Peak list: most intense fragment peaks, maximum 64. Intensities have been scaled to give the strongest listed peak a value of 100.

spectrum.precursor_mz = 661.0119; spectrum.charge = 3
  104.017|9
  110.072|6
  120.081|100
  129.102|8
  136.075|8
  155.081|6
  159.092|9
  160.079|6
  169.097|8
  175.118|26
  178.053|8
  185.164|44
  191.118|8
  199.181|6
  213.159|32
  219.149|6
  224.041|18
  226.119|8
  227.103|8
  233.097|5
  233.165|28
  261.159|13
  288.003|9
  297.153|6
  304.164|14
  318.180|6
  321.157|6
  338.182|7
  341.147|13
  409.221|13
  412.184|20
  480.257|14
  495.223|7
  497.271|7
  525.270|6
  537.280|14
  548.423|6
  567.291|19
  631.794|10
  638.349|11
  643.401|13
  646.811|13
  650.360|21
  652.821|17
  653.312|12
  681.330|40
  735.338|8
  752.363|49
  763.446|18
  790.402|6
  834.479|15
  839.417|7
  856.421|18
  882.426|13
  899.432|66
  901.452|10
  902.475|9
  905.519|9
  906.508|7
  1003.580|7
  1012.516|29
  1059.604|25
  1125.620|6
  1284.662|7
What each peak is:
* 120.081 = F immonium
* 136.075 = Y immonium
* 175.118 = y1+
* 185.164 = a2+
* 213.159 = b2+
* 227.103 = int(PE)
* 233.097 = int(MT)
* 233.165 = int(LF-CO)
* 261.159 = int(LF)
* 321.157 = y2-NH3+
* 338.182 = y2+
* 341.147 = int(PEN)
* 409.221 = y3+
* 412.184 = int(PENA)
* 480.257 = y4+
* 567.291 = y5+
* 638.349 = int(PENALL)
* 681.330 = y6+
* 735.338 = y7-NH3+
* 752.363 = y7+
* 856.421 = b8+
* 899.432 = y8+
* 1012.516 = y9+
* 1125.620 = y10+
Putative IDs:
* LVMTPENALLFANSAAYR, 99%
Mods: none
Theoretical neutral mass: 1980.0139 Da
Intensity explained: 59%
Observed mass: 1980.014 Da

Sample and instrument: Proteins were subjected to digestion with trypsin. MS instrument: Q Exactive HF.